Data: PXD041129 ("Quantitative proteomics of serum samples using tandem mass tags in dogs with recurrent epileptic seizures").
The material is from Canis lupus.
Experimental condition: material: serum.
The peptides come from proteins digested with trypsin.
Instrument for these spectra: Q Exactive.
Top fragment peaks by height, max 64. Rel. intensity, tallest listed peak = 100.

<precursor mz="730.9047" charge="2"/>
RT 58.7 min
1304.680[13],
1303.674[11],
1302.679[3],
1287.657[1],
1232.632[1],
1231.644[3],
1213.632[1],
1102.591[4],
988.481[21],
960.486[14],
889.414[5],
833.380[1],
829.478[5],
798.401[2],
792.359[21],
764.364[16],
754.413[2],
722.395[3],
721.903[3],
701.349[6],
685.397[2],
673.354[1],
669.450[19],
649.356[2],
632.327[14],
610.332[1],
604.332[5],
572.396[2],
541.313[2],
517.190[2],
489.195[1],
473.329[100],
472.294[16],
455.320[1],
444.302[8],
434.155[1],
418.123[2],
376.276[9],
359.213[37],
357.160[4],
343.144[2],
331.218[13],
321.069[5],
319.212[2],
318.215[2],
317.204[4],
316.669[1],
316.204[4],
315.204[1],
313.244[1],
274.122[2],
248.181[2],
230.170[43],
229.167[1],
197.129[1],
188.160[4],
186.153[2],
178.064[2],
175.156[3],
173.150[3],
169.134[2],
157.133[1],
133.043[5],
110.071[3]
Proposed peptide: [+229.1629]-EIC[+57.0215]C[+57.0215]PVPK[+229.1629]
Reliability: 99%
Formula: C58[13C]8H111N13[15N]2O17S2 | Theoretical neutral mass: 1459.7933 Da | Precursor mass error: +1.1 ppm | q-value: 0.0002 | Precursor neutral mass: 1459.795 Da | Residues whose order the peaks leave open: none
Annotation: y2 at 473.329; intact tag at 230.170; b1 at 359.213; b4 at 792.359; b6 at 988.481; y4 at 669.450; a4 at 764.364; b2 at 472.294; a6 at 960.486; b3 at 632.327; a1 at 331.218; y1 at 376.276; a2 at 444.302; y5 at 829.478; a3 at 604.332; b5 at 889.414; Imm-C(cam) at 133.043; internal-C[+57.0215]C[+57.0215] at 321.069; internal-C[+57.0215]PV at 357.160; y7 at 1102.591; prec-NH3²⁺ at 722.395; prec-H2O²⁺ at 721.903; internal-PV-CO at 169.134; y3 at 572.396; internal-IC[+57.0215] at 274.122; internal-C[+57.0215]C[+57.0215]PV at 517.190; internal-C[+57.0215]C[+57.0215]P at 418.123; y2-H2O at 455.320; internal-IC[+57.0215]C[+57.0215] at 434.155; internal-PV at 197.129